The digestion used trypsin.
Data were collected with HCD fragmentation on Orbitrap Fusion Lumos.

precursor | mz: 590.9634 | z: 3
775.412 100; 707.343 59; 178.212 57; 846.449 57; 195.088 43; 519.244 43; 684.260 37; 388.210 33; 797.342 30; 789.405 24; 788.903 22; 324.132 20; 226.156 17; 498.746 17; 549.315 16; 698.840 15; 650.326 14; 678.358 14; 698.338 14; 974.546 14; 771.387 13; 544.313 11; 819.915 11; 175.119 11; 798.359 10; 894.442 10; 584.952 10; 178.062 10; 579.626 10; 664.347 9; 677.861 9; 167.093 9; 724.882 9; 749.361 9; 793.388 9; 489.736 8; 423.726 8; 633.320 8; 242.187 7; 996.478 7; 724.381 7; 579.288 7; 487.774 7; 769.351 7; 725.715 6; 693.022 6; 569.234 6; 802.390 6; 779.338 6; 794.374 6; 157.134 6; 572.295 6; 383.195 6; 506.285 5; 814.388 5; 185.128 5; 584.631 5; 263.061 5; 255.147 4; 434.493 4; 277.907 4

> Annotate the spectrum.
175.119 -> y1+, 549.315 -> y5+, 678.358 -> y6+, 775.412 -> y7+, 388.210 -> y7++, 846.449 -> y8+, 423.726 -> y8++, 974.546 -> y9+, 487.774 -> y9++, 544.313 -> y10++, 724.381 -> y14++, 788.903 -> y15++, 195.088 -> b2+, 324.132 -> b3+, 569.234 -> b6+, 684.260 -> b7+, 797.342 -> b8+, 996.478 -> b10+, 498.746 -> b10++, 749.361 -> b15++, 779.338 -> b8-H2O+, 489.736 -> b10-H2O++, 167.093 -> a2+, 769.351 -> a8+, 242.187 -> internal IK, 724.882 -> y14++ M+1, 789.405 -> y15++ M+1

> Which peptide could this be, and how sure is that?
GHESSADIKAPEGFAVR, confident

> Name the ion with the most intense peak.
The peak at m/z 775.412 is y7+: the last 7 residues (PEGFAVR), charge 1+.

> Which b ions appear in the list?
b2, b3, b6, b7, b8, b10 and b15.

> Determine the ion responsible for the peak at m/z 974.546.
The annotation at m/z 974.546 is y9+, which stands for the last 9 residues (KAPEGFAVR), charge 1+.

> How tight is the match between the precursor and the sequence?
Compared with the calculated m/z (590.9638), the error amounts to -0.7 ppm.